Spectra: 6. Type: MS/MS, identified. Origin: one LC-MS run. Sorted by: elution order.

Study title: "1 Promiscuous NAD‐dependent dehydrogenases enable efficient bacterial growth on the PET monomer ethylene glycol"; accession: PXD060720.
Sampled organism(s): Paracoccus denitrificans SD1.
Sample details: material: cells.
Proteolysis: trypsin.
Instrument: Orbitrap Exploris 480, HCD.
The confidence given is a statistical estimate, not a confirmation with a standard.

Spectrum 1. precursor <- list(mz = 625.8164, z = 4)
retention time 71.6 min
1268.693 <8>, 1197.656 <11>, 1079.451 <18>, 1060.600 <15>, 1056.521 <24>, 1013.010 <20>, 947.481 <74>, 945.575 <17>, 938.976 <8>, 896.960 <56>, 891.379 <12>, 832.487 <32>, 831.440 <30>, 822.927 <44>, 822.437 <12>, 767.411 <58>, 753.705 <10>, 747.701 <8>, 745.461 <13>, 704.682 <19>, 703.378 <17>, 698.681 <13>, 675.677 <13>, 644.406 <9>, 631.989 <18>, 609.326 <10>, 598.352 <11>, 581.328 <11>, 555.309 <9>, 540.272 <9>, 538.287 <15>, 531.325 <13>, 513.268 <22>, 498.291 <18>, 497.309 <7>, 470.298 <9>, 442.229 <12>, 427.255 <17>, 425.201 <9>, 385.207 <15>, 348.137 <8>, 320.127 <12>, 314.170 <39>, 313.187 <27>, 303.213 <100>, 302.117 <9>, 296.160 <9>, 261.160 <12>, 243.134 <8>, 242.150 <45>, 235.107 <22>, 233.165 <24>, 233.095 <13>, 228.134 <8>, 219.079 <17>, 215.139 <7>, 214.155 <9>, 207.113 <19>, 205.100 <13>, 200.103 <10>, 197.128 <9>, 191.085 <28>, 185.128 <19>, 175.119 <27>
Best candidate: GAIFSMTMQGAHAHDISTILDKR
Reliability: 99%
Precursor error: +0.1 ppm
Bond coverage: 18 of 22
Precursor neutral mass: 2499.236 Da
Ion assignments:
1268.693 <8> (y11+), 1197.656 <11> (y10+), 1079.451 <18> (unassigned), 1060.600 <15> (y9+), 1056.521 <24> (y19++), 1013.010 <20> (y18++), 947.481 <74> (y17++), 945.575 <17> (y8+), 938.976 <8> (y17-NH3++), 896.960 <56> (y16++), 891.379 <12> (unassigned), 832.487 <32> (y7+), 831.440 <30> (y15++), 822.927 <44> (y15-NH3++), 822.437 <12> (y15-H2O++), 767.411 <58> (y14++), 753.705 <10> (y20+++), 747.701 <8> (unassigned), 745.461 <13> (y6+), 704.682 <19> (y19+++), 703.378 <17> (y12++), 698.681 <13> (unassigned), 675.677 <13> (y18+++), 644.406 <9> (y5+), 631.989 <18> (y17+++), 609.326 <10> (unassigned), 598.352 <11> (unassigned), 581.328 <11> (unassigned), 555.309 <9> (unassigned), 540.272 <9> (unassigned), 538.287 <15> (unassigned), 531.325 <13> (y4+), 513.268 <22> (unassigned), 498.291 <18> (unassigned), 497.309 <7> (unassigned), 470.298 <9> (internal ILDK), 442.229 <12> (unassigned), 427.255 <17> (unassigned), 425.201 <9> (unassigned), 385.207 <15> (unassigned), 348.137 <8> (unassigned), 320.127 <12> (internal SMT), 314.170 <39> (unassigned), 313.187 <27> (unassigned), 303.213 <100> (y2+), 302.117 <9> (internal SMT-H2O), 296.160 <9> (unassigned), 261.160 <12> (internal IF), 243.134 <8> (unassigned), 242.150 <45> (b3+), 235.107 <22> (internal FS), 233.165 <24> (internal IF-CO), 233.095 <13> (internal MT), 228.134 <8> (unassigned), 219.079 <17> (internal SM), 215.139 <7> (internal TI), 214.155 <9> (a3+), 207.113 <19> (internal FS-CO), 205.100 <13> (internal MT-CO), 200.103 <10> (unassigned), 197.128 <9> (internal TI-H2O), 191.085 <28> (internal SM-CO), 185.128 <19> (internal AI), 175.119 <27> (y1+)

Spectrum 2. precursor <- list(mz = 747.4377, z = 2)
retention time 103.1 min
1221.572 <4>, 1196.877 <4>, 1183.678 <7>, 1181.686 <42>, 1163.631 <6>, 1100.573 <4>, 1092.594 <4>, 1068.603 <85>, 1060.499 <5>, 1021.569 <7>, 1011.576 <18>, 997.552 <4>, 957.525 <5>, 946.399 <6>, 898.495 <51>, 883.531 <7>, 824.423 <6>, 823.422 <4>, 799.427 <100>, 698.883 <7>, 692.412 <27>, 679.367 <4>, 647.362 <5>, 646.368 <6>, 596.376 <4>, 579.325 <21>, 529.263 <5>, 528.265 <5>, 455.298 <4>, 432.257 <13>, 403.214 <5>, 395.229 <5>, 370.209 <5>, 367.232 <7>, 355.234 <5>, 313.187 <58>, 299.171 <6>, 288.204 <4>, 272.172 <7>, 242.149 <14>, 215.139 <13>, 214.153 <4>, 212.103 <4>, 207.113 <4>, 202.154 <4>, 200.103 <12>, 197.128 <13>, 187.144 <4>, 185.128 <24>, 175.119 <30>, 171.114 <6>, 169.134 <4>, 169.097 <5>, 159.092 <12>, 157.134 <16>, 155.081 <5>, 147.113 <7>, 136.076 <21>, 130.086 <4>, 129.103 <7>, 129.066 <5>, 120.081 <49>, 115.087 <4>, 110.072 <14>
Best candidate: LAQLGIVPWIMPR
Reliability: 99%
Precursor error: +1.4 ppm
Bond coverage: 9 of 12
Precursor neutral mass: 1492.861 Da
Ion assignments:
1221.572 <4> (unassigned), 1196.877 <4> (unassigned), 1183.678 <7> (unassigned), 1181.686 <42> (y10+), 1163.631 <6> (unassigned), 1100.573 <4> (unassigned), 1092.594 <4> (unassigned), 1068.603 <85> (y9+), 1060.499 <5> (unassigned), 1021.569 <7> (unassigned), 1011.576 <18> (y8+), 997.552 <4> (unassigned), 957.525 <5> (unassigned), 946.399 <6> (unassigned), 898.495 <51> (y7+), 883.531 <7> (unassigned), 824.423 <6> (unassigned), 823.422 <4> (unassigned), 799.427 <100> (y6+), 698.883 <7> (unassigned), 692.412 <27> (unassigned), 679.367 <4> (unassigned), 647.362 <5> (unassigned), 646.368 <6> (unassigned), 596.376 <4> (b6+), 579.325 <21> (unassigned), 529.263 <5> (unassigned), 528.265 <5> (internal PWIM), 455.298 <4> (unassigned), 432.257 <13> (unassigned), 403.214 <5> (y3+), 395.229 <5> (unassigned), 370.209 <5> (internal AQLG), 367.232 <7> (internal GIVP), 355.234 <5> (unassigned), 313.187 <58> (b3+), 299.171 <6> (internal QLG), 288.204 <4> (unassigned), 272.172 <7> (y2+), 242.149 <14> (internal QL), 215.139 <13> (unassigned), 214.153 <4> (internal QL-CO), 212.103 <4> (unassigned), 207.113 <4> (unassigned), 202.154 <4> (unassigned), 200.103 <12> (internal AQ), 197.128 <13> (internal VP), 187.144 <4> (unassigned), 185.128 <24> (b2+), 175.119 <30> (y1+), 171.114 <6> (internal LG), 169.134 <4> (internal VP-CO), 169.097 <5> (unassigned), 159.092 <12> (W immonium), 157.134 <16> (a2+), 155.081 <5> (unassigned), 147.113 <7> (unassigned), 136.076 <21> (unassigned), 130.086 <4> (unassigned), 129.103 <7> (unassigned), 129.066 <5> (unassigned), 120.081 <49> (unassigned), 115.087 <4> (unassigned), 110.072 <14> (unassigned)

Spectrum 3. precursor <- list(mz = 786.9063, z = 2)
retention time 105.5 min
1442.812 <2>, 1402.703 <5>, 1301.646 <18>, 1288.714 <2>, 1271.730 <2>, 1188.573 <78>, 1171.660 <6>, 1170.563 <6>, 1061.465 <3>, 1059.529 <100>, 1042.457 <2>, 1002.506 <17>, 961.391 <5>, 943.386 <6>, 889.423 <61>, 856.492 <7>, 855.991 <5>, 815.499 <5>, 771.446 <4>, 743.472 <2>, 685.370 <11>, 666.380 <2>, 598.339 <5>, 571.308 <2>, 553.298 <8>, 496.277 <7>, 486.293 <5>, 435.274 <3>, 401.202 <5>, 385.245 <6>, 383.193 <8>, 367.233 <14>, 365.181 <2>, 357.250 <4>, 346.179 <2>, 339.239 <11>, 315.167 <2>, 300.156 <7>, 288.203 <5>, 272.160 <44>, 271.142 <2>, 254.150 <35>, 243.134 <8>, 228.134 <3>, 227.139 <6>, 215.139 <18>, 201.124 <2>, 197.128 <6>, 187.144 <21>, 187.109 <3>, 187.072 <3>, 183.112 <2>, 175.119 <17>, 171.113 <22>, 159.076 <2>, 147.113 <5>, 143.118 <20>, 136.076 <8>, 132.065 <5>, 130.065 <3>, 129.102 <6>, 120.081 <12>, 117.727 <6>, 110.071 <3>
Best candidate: GLTLEGLCTSYFLR
Reliability: 90%
Precursor neutral mass: 1571.798 Da
Ion assignments:
1442.812 <2> (unassigned), 1402.703 <5> (y12+), 1301.646 <18> (y11+), 1288.714 <2> (unassigned), 1271.730 <2> (unassigned), 1188.573 <78> (y10+), 1171.660 <6> (unassigned), 1170.563 <6> (y10-H2O+), 1061.465 <3> (unassigned), 1059.529 <100> (y9+), 1042.457 <2> (unassigned), 1002.506 <17> (y8+), 961.391 <5> (unassigned), 943.386 <6> (unassigned), 889.423 <61> (y7+), 856.492 <7> (unassigned), 855.991 <5> (unassigned), 815.499 <5> (unassigned), 771.446 <4> (unassigned), 743.472 <2> (unassigned), 685.370 <11> (y5+), 666.380 <2> (b7-H2O+), 598.339 <5> (y4+), 571.308 <2> (b6+), 553.298 <8> (b6-H2O+), 496.277 <7> (b5-H2O+), 486.293 <5> (unassigned), 435.274 <3> (y3+), 401.202 <5> (internal TLEG), 385.245 <6> (b4+), 383.193 <8> (unassigned), 367.233 <14> (b4-H2O+), 365.181 <2> (unassigned), 357.250 <4> (a4+), 346.179 <2> (unassigned), 339.239 <11> (unassigned), 315.167 <2> (unassigned), 300.156 <7> (internal LEG), 288.203 <5> (y2+), 272.160 <44> (b3+), 271.142 <2> (unassigned), 254.150 <35> (b3-H2O+), 243.134 <8> (internal LE), 228.134 <3> (unassigned), 227.139 <6> (unassigned), 215.139 <18> (internal LT), 201.124 <2> (unassigned), 197.128 <6> (internal LT-H2O), 187.144 <21> (internal LT-CO), 187.109 <3> (unassigned), 187.072 <3> (internal EG), 183.112 <2> (unassigned), 175.119 <17> (y1+), 171.113 <22> (b2+), 159.076 <2> (internal EG-CO), 147.113 <5> (unassigned), 143.118 <20> (a2+), 136.076 <8> (Y immonium), 132.065 <5> (unassigned), 130.065 <3> (unassigned), 129.102 <6> (unassigned), 120.081 <12> (F immonium), 117.727 <6> (unassigned), 110.071 <3> (unassigned)

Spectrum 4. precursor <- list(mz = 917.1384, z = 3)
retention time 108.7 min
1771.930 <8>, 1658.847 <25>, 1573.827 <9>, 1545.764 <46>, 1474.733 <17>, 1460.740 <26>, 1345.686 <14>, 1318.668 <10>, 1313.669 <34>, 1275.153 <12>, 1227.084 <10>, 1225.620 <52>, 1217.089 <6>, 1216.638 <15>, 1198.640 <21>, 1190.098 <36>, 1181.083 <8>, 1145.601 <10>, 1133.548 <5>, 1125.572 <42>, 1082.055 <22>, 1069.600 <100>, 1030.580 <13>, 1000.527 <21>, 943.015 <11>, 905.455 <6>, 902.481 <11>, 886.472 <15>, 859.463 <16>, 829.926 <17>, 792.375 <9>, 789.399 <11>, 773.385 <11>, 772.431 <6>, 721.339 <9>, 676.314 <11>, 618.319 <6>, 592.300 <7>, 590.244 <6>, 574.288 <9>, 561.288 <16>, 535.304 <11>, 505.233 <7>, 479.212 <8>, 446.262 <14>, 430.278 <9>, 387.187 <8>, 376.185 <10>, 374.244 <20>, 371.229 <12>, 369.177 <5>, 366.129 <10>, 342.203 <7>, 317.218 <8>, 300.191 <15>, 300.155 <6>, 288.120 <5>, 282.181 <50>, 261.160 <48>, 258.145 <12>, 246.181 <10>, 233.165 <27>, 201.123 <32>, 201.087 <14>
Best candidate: LSVAESYDLLIAEEADKLLDDEAVK
Reliability: 99%
Precursor error: -0.8 ppm
Bond coverage: 23 of 24
Precursor neutral mass: 2748.393 Da
Ion assignments:
1771.930 <8> (y16+), 1658.847 <25> (y15+), 1573.827 <9> (unassigned), 1545.764 <46> (y14+), 1474.733 <17> (y13+), 1460.740 <26> (unassigned), 1345.686 <14> (y12+), 1318.668 <10> (y24++), 1313.669 <34> (unassigned), 1275.153 <12> (y23++), 1227.084 <10> (unassigned), 1225.620 <52> (y22++), 1217.089 <6> (b22++), 1216.638 <15> (y11+), 1198.640 <21> (y11-H2O+), 1190.098 <36> (y21++), 1181.083 <8> (y21-H2O++), 1145.601 <10> (y10+), 1133.548 <5> (unassigned), 1125.572 <42> (y20++), 1082.055 <22> (y19++), 1069.600 <100> (unassigned), 1030.580 <13> (y9+), 1000.527 <21> (y18++), 943.015 <11> (y17++), 905.455 <6> (unassigned), 902.481 <11> (y8+), 886.472 <15> (y16++), 859.463 <16> (unassigned), 829.926 <17> (y15++), 792.375 <9> (unassigned), 789.399 <11> (y7+), 773.385 <11> (y14++), 772.431 <6> (unassigned), 721.339 <9> (unassigned), 676.314 <11> (y6+), 618.319 <6> (unassigned), 592.300 <7> (unassigned), 590.244 <6> (unassigned), 574.288 <9> (unassigned), 561.288 <16> (y5+), 535.304 <11> (unassigned), 505.233 <7> (unassigned), 479.212 <8> (internal SYDL), 446.262 <14> (y4+), 430.278 <9> (unassigned), 387.187 <8> (internal SVAE), 376.185 <10> (unassigned), 374.244 <20> (unassigned), 371.229 <12> (b4+), 369.177 <5> (unassigned), 366.129 <10> (internal SYD), 342.203 <7> (internal DLL), 317.218 <8> (y3+), 300.191 <15> (b3+), 300.155 <6> (internal VAE), 288.120 <5> (internal AES), 282.181 <50> (b3-H2O+), 261.160 <48> (unassigned), 258.145 <12> (internal SVA), 246.181 <10> (y2+), 233.165 <27> (unassigned), 201.123 <32> (b2+), 201.087 <14> (internal AE)

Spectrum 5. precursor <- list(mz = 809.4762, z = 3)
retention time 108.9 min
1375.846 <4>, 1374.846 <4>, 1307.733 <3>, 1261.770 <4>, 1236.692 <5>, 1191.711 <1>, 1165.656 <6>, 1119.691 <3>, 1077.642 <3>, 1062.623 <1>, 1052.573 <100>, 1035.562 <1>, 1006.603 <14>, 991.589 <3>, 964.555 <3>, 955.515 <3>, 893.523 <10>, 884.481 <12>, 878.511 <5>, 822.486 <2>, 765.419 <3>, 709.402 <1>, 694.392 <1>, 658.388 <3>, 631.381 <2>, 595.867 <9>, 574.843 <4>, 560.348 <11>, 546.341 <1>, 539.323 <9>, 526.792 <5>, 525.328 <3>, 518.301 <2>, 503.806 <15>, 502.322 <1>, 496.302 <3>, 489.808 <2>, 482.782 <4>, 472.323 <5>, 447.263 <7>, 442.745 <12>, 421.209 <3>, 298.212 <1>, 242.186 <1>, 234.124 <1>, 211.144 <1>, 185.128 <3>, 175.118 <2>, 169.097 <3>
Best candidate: KPAGVGAGALAILAALPAPEADALLR
Reliability: 99%
Precursor error: +0.4 ppm
Bond coverage: 13 of 25
Precursor neutral mass: 2425.407 Da
Ion assignments:
1375.846 <4> (b16+ isotope), 1374.846 <4> (b16+), 1307.733 <3> (y13+), 1261.770 <4> (b15+), 1236.692 <5> (y12+), 1191.711 <1> (unassigned), 1165.656 <6> (y11+), 1119.691 <3> (b13+), 1077.642 <3> (unassigned), 1062.623 <1> (unassigned), 1052.573 <100> (y10+), 1035.562 <1> (unassigned), 1006.603 <14> (b12+), 991.589 <3> (unassigned), 964.555 <3> (unassigned), 955.515 <3> (y9+), 893.523 <10> (b11+), 884.481 <12> (y8+), 878.511 <5> (unassigned), 822.486 <2> (b10+), 765.419 <3> (unassigned), 709.402 <1> (b9+), 694.392 <1> (unassigned), 658.388 <3> (y6+), 631.381 <2> (b15++), 595.867 <9> (b14++), 574.843 <4> (unassigned), 560.348 <11> (b13++), 546.341 <1> (unassigned), 539.323 <9> (unassigned), 526.792 <5> (y10++), 525.328 <3> (unassigned), 518.301 <2> (unassigned), 503.806 <15> (b12++), 502.322 <1> (unassigned), 496.302 <3> (unassigned), 489.808 <2> (unassigned), 482.782 <4> (unassigned), 472.323 <5> (y4+), 447.263 <7> (b11++), 442.745 <12> (y8++), 421.209 <3> (unassigned), 298.212 <1> (internal LAI), 242.186 <1> (unassigned), 234.124 <1> (unassigned), 211.144 <1> (internal LP), 185.128 <3> (internal AL), 175.118 <2> (y1+), 169.097 <3> (b4-NH3++)

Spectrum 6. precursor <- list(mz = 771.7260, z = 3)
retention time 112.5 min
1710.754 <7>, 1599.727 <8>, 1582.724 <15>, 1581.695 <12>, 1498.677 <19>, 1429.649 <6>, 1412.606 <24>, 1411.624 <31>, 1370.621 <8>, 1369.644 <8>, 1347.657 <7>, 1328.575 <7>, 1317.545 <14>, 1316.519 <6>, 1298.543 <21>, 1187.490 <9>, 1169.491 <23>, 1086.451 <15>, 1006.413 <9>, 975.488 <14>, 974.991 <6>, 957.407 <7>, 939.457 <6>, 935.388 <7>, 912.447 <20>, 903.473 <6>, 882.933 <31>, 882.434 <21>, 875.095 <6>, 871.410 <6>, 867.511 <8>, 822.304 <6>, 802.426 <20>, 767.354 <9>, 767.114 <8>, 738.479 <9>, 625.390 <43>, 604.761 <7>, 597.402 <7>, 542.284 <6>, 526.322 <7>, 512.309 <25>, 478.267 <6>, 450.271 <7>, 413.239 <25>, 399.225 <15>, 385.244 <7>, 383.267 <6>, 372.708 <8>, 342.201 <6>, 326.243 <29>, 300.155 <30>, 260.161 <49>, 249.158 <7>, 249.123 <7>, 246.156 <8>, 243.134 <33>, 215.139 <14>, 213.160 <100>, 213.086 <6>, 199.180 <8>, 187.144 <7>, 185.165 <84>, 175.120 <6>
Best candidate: VLLEGLLEYALHGGDNEETIQ
Reliability: 90%
Precursor error: +1.1 ppm
Bond coverage: 8 of 20
Precursor neutral mass: 2312.156 Da
Ion assignments:
1710.754 <7> (unassigned), 1599.727 <8> (unassigned), 1582.724 <15> (unassigned), 1581.695 <12> (unassigned), 1498.677 <19> (unassigned), 1429.649 <6> (y13-NH3+), 1412.606 <24> (unassigned), 1411.624 <31> (unassigned), 1370.621 <8> (unassigned), 1369.644 <8> (unassigned), 1347.657 <7> (unassigned), 1328.575 <7> (unassigned), 1317.545 <14> (unassigned), 1316.519 <6> (unassigned), 1298.543 <21> (unassigned), 1187.490 <9> (unassigned), 1169.491 <23> (unassigned), 1086.451 <15> (unassigned), 1006.413 <9> (unassigned), 975.488 <14> (unassigned), 974.991 <6> (unassigned), 957.407 <7> (unassigned), 939.457 <6> (unassigned), 935.388 <7> (unassigned), 912.447 <20> (b17++), 903.473 <6> (b17-H2O++), 882.933 <31> (unassigned), 882.434 <21> (unassigned), 875.095 <6> (unassigned), 871.410 <6> (unassigned), 867.511 <8> (b8+), 822.304 <6> (unassigned), 802.426 <20> (unassigned), 767.354 <9> (unassigned), 767.114 <8> (unassigned), 738.479 <9> (b7+), 625.390 <43> (b6+), 604.761 <7> (unassigned), 597.402 <7> (unassigned), 542.284 <6> (unassigned), 526.322 <7> (unassigned), 512.309 <25> (b5+), 478.267 <6> (unassigned), 450.271 <7> (unassigned), 413.239 <25> (internal LLEG), 399.225 <15> (unassigned), 385.244 <7> (unassigned), 383.267 <6> (unassigned), 372.708 <8> (unassigned), 342.201 <6> (unassigned), 326.243 <29> (b3+), 300.155 <30> (internal LEG), 260.161 <49> (y2+), 249.158 <7> (unassigned), 249.123 <7> (unassigned), 246.156 <8> (unassigned), 243.134 <33> (y2-NH3+), 215.139 <14> (internal TI), 213.160 <100> (b2+), 213.086 <6> (unassigned), 199.180 <8> (unassigned), 187.144 <7> (internal TI-CO), 185.165 <84> (a2+), 175.120 <6> (unassigned)